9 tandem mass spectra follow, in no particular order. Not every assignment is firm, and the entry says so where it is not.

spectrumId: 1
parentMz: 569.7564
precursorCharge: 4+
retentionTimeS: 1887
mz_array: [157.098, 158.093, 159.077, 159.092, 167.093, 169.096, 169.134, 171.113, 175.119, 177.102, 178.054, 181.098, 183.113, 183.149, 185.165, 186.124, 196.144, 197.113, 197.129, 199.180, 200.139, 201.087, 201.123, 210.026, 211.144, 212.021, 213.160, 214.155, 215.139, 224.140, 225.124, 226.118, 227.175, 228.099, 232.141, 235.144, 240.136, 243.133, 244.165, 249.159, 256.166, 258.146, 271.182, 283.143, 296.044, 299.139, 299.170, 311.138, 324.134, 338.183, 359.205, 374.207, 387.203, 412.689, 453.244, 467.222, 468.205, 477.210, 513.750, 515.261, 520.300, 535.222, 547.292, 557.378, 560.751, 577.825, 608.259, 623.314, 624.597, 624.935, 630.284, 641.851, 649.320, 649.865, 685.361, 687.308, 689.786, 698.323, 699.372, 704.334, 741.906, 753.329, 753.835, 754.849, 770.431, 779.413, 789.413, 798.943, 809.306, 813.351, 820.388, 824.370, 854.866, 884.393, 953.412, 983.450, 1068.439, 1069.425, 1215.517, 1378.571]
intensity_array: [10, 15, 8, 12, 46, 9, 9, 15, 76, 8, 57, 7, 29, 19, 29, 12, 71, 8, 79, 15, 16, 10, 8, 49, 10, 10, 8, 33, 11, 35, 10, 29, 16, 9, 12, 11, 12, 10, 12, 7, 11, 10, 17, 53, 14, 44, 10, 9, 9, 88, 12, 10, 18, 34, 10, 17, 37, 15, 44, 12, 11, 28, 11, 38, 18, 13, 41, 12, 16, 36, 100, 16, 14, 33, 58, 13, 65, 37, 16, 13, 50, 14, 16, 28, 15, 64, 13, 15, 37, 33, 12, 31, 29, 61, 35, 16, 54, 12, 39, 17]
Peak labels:
175.119  y1
338.183  y2
467.222  y3
630.284  y4
824.370  y5
412.689  y5^2
953.412  y6
477.210  y6^2
1068.439  y7
1215.517  y8
608.259  y8^2
1378.571  y9
689.786  y9^2
753.835  y10^2
854.866  y12^2
624.597  y13^3
158.093  y1-NH3
468.205  y6-H2O^2
224.140  b2-H2O
225.124  b2-NH3
387.203  b3-H2O
214.155  a2
Shortlist: {"QIYYSDKYFDEH[Carbamidomethyl]YEYR": 0.70}

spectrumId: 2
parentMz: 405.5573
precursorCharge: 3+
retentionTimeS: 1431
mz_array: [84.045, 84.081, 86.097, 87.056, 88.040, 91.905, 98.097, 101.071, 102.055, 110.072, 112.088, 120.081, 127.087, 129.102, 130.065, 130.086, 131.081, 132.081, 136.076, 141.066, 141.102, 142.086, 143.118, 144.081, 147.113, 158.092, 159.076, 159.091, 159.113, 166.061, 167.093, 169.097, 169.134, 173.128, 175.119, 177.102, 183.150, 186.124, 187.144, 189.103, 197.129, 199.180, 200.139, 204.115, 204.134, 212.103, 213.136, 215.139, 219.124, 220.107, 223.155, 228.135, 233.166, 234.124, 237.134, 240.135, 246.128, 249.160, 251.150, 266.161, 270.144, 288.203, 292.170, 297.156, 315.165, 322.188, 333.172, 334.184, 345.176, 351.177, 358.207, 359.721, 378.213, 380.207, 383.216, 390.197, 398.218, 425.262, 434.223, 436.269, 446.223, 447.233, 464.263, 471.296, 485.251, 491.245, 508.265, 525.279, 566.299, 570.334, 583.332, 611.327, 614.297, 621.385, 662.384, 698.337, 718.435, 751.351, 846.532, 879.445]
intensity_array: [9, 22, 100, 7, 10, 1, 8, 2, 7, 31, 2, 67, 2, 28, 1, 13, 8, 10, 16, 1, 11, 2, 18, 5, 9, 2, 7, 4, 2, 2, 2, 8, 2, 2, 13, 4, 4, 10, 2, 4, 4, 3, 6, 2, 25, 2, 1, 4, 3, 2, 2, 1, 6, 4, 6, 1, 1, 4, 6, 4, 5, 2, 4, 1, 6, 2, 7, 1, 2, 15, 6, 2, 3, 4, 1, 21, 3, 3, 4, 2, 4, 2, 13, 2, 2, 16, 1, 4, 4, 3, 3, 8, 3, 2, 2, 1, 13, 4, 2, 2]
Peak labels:
147.113  y1
333.172  y2
167.093  y2^2
390.197  y3
491.245  y4
246.128  y4^2
351.177  b3
464.263  b4
611.327  b5
129.102  y1-H2O
130.086  y1-NH3
315.165  y2-H2O
447.233  b4-NH3
87.056  a1
186.124  a2
436.269  a4
583.332  a5
131.081  internal TG-CO
141.066  internal TG-H2O
159.076  internal TG
187.144  internal IT-CO
197.129  internal IT-H2O
215.139  internal IT
223.155  internal HL-CO
237.134  internal VH
251.150  internal HL
398.218  internal HLF
84.081  immonium K-NH3
86.097  immonium L/I
110.072  immonium H
120.081  immonium F
Shortlist: {"NVHLFITGE[Carbamidomethyl]K": 0.75}

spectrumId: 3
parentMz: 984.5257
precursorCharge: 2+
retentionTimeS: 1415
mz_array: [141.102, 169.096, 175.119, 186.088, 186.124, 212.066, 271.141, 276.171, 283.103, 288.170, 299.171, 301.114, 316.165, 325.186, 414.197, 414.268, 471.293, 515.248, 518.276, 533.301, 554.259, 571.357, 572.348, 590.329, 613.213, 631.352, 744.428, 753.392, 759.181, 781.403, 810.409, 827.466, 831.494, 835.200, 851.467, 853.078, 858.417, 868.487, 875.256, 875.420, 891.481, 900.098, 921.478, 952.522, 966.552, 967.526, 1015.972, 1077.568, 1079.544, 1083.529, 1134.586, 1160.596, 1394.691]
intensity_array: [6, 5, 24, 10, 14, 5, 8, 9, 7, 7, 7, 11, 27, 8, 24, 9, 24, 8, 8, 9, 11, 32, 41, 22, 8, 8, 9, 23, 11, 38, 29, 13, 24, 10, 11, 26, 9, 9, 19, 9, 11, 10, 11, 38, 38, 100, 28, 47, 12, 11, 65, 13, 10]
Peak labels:
533.301  y5
753.392  y7
1077.568  y10
518.276  b4
631.352  b5
744.428  b6
891.481  b7
316.165  b2-NH3
781.403  b14-H2O^2
952.522  precursor-CH4SO^2
Shortlist: {"FK[Carbamidomethyl]GQILM[Oxidation]PNIGYGSNKK": 0.15, "FKGQILM[Oxidation]PNIGYGSNK[Carbamidomethyl]K": 0.10, "[Carbamidomethyl]-FKGQILM[Oxidation]PNIGYGSNKK": 0.05}
The doubt is over which residue is modified.

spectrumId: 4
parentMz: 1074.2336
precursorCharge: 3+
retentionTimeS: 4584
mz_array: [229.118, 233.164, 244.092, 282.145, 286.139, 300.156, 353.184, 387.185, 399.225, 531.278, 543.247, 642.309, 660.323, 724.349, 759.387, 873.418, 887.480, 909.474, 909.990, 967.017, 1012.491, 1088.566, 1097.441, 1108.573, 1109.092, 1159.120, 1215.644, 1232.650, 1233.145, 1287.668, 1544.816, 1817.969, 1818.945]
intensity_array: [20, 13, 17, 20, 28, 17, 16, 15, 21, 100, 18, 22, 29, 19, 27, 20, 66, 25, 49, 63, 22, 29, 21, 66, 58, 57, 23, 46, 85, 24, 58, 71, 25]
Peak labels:
531.278  y5
660.323  y6
759.387  y7
887.480  y8
1215.644  y11
1544.816  y14
1817.969  y17
909.474  y17^2
1108.573  y21^2
1159.120  y22^2
1232.650  y23^2
399.225  b4
642.309  y6-H2O
1287.668  y24-H2O^2
229.118  internal VE
244.092  internal DQ
282.145  internal EGL-H2O
286.139  internal VEG
300.156  internal EGL
387.185  internal TGEV
1233.145  y23^2 isotope
Shortlist: {"LVEGLDQFTGEVISSVSELQSLKVEPSAEK as its M+2 isotope": 0.90}
PTMs: none | Chemical formula: C141H232N34O51 | Share of listed intensity explained: 70%

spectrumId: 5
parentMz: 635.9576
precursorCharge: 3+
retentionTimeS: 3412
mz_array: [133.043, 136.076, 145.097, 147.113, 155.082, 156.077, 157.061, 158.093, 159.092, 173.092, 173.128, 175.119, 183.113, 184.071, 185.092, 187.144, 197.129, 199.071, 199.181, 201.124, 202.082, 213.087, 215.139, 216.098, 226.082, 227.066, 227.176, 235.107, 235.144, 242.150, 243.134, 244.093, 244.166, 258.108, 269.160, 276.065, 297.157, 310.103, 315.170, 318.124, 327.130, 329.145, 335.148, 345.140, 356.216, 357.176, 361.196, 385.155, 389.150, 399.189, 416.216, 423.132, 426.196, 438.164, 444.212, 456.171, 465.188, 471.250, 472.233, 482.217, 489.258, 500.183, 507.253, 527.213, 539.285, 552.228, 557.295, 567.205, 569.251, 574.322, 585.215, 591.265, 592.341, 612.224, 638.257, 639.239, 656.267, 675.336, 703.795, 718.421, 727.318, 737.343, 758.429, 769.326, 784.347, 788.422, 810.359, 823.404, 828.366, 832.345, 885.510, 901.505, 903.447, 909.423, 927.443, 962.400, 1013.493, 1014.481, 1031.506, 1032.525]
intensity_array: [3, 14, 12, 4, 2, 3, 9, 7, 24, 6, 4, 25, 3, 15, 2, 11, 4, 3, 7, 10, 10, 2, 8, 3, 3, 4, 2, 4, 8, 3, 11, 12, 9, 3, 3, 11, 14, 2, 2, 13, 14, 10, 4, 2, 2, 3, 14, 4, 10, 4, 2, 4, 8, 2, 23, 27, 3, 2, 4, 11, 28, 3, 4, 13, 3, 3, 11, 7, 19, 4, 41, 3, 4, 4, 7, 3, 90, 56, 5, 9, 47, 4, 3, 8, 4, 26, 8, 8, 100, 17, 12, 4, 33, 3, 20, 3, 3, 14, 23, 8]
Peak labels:
175.119  y1
335.148  y2
482.217  y3
569.251  y4
727.318  y6
828.366  y7
927.443  y8
202.082  b2
315.170  b3
444.212  b4
557.295  b5
832.345  b7
158.093  y1-NH3
318.124  y2-NH3
465.188  y3-NH3
552.228  y4-NH3
810.359  y7-H2O
909.423  y8-H2O
184.071  b2-H2O
297.157  b3-H2O
426.196  b4-H2O
539.285  b5-H2O
416.216  a4
356.216  internal LEL
389.150  internal LC[Carbamidomethyl]D
423.132  internal C[Carbamidomethyl]DF
133.043  immonium C(cam)
Shortlist: {"[Carbamidomethyl]-GSLELC[Carbamidomethyl]DFVTASSFC[Carbamidomethyl]R": 0.70}

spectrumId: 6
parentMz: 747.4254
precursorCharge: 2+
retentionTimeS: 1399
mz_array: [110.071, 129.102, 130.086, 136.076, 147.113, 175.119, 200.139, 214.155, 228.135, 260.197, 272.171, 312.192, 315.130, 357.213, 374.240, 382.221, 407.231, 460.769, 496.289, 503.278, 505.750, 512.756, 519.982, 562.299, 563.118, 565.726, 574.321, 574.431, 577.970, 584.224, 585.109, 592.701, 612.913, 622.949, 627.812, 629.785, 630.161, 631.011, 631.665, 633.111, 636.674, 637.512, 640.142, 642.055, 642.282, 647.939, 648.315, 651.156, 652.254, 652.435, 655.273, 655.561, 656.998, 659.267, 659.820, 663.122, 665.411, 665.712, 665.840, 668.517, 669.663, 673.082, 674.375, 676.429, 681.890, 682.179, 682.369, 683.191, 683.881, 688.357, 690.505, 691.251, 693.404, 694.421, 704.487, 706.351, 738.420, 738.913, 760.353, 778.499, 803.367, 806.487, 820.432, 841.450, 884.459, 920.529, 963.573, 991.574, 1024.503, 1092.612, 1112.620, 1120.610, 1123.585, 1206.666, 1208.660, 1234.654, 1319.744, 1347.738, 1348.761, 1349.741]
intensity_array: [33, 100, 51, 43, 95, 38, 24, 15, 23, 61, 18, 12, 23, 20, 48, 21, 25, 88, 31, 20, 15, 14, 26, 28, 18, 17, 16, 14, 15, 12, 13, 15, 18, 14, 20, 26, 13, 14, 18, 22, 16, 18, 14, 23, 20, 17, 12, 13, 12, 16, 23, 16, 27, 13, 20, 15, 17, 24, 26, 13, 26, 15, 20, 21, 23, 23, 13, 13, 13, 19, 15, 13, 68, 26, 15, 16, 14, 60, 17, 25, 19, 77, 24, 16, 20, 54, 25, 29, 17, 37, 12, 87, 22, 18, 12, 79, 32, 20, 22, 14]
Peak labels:
147.113  y1
260.197  y2
374.240  y3
503.278  y4
574.321  y5
688.357  y6
1112.620  y10
382.221  b3
693.404  b6
806.487  b7
920.529  b8
460.769  b8^2
991.574  b9
496.289  b9^2
1120.610  b10
1234.654  b11
1347.738  b12
674.375  b12^2
129.102  y1-H2O
130.086  y1-NH3
357.213  y3-NH3
1348.761  y12-NH3
665.411  a6
963.573  a9
1092.612  a10
1206.666  a11
1319.744  a12
738.420  precursor-H2O^2
738.913  precursor-NH3^2
200.139  internal IN-CO
228.135  internal IN
312.192  internal PTI
315.130  internal NAE
Shortlist: {"[Carbamidomethyl]-APRPTIINAENLK": 0.60}

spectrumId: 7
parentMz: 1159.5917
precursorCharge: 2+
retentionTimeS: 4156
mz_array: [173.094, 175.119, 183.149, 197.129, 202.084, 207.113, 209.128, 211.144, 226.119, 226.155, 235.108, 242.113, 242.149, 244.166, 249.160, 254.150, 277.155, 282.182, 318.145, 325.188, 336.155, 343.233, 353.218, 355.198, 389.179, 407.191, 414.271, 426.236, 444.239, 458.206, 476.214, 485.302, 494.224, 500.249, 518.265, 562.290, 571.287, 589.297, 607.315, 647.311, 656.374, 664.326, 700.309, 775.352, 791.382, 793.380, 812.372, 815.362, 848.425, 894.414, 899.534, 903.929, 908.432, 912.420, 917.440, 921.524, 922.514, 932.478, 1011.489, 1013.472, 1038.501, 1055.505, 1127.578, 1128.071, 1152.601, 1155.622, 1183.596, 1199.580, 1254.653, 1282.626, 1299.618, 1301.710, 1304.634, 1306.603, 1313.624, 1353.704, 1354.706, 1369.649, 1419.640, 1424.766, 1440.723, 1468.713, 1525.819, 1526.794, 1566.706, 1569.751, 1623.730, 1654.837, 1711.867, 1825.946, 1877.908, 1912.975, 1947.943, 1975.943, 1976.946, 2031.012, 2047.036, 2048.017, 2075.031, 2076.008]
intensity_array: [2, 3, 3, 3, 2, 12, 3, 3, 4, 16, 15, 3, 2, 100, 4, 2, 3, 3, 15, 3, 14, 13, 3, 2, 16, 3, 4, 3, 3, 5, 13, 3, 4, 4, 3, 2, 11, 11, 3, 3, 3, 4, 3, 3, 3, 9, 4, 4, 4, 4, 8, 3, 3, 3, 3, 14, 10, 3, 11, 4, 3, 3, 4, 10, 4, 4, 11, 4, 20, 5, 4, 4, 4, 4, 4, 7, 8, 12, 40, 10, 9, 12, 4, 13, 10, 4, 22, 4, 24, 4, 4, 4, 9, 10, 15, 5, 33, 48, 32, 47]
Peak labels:
244.166  y2
343.233  y3
414.271  y4
485.302  y5
899.534  y9
1183.596  y11
1254.653  y12
1353.704  y13
1424.766  y14
1525.819  y15
1654.837  y16
1711.867  y17
235.108  b2
336.155  b3
407.191  b4
494.224  b5
607.315  b6
664.326  b7
793.380  b8
894.414  b9
1282.626  b13
1419.640  b14
1566.706  b15
1623.730  b16
1975.943  b20
2075.031  b21
226.155  y2-H2O
318.145  b3-H2O
389.179  b4-H2O
476.214  b5-H2O
589.297  b6-H2O
775.352  b8-H2O
207.113  a2
1947.943  a20
173.094  internal TA
183.149  internal PL-CO
197.129  internal VP
211.144  internal PL
242.149  internal AVA
282.182  internal PLA
353.218  internal PLAA
1354.706  y13 isotope
1976.946  b20 isotope
Shortlist: {"AYTASLGETAVAFDFGPLAAVPK with a sodium ion in place of a proton (+21.982 Da) (unlocalised)": 0.90}

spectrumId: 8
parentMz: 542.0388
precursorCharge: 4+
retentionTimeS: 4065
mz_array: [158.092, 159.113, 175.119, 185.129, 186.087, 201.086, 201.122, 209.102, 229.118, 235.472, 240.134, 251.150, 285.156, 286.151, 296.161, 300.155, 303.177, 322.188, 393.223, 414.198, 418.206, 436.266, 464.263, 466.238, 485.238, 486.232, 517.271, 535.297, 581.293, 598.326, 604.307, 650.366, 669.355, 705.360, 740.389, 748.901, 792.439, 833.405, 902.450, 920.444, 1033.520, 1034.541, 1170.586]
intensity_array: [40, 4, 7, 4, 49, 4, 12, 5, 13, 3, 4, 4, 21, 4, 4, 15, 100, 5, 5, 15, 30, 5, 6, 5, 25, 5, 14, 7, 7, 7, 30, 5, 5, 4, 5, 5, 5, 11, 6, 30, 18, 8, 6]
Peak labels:
175.119  y1
303.177  y2
418.206  y3
517.271  y4
604.307  y5
705.360  y6
833.405  y8
920.444  y9
1033.520  y10
1170.586  y11
748.901  y15^2
186.087  b2
285.156  b3
414.198  b4
485.238  b5
598.326  b6
669.355  b7
740.389  b8
286.151  y2-NH3
902.450  y9-H2O
158.092  a2
185.129  internal AL
201.086  internal EA
201.122  internal IS
209.102  internal AH
229.118  internal VE
251.150  internal HI
300.155  internal AVE
322.188  internal LAH
393.223  internal ALAH
Shortlist: {"[Carbamidomethyl]-GAVEALAAALAHISGATSVDQR": 0.75}

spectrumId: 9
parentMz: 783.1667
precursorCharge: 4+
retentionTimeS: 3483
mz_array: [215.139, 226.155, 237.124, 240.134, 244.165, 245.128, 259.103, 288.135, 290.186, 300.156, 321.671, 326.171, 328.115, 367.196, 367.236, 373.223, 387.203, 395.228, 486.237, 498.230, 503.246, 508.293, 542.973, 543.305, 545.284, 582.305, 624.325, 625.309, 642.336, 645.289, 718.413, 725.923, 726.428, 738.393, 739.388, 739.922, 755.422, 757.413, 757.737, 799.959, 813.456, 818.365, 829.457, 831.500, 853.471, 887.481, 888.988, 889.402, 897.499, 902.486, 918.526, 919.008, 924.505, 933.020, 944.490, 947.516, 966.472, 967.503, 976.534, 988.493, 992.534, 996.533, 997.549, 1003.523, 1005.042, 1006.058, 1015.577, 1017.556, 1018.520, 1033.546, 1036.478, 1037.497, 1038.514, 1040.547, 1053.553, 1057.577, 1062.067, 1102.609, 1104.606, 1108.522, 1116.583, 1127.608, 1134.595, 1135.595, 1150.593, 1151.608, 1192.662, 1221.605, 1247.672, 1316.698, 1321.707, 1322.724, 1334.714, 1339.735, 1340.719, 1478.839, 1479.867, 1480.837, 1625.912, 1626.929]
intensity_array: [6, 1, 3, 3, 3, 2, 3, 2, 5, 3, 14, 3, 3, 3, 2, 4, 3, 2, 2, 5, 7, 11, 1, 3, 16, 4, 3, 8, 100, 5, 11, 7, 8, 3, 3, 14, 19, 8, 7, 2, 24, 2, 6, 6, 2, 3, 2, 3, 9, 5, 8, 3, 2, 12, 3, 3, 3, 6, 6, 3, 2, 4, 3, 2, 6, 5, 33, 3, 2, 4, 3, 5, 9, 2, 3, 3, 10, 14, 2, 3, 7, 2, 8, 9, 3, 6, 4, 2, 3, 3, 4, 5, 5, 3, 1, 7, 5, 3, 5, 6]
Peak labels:
545.284  y4
642.336  y5
321.671  y5^2
755.422  y6
902.486  y7
813.456  b7
395.228  b10^3
624.325  y5-H2O
625.309  y5-NH3
738.393  y6-NH3
1150.593  y21-NH3^2
976.534  b18-H2O^2
240.134  internal PAA
259.103  internal SGN
373.223  internal KPF
387.203  internal FPAA
498.230  internal PAASGN
Shortlist: {"[Carbamidomethyl]-GTKPFKPLEQLMGVFPAASGNFLPPSWR": 0.30}

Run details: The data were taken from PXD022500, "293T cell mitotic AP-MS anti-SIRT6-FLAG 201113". The sample material stems from Homo sapiens. Paclitaxel-arrested 293T cells lysed, anti-FLAG immunoprecipitation, SDS-PAGE, in-gel tryptic digestion; nano-LC C18 120 min gradient, Q Exactive HF-X DDA, ion trap CID MS/MS; Sequest HT/Proteome Discoverer and SAINT scoring. The protease used was trypsin. Spectra were acquired by HCD fragmentation.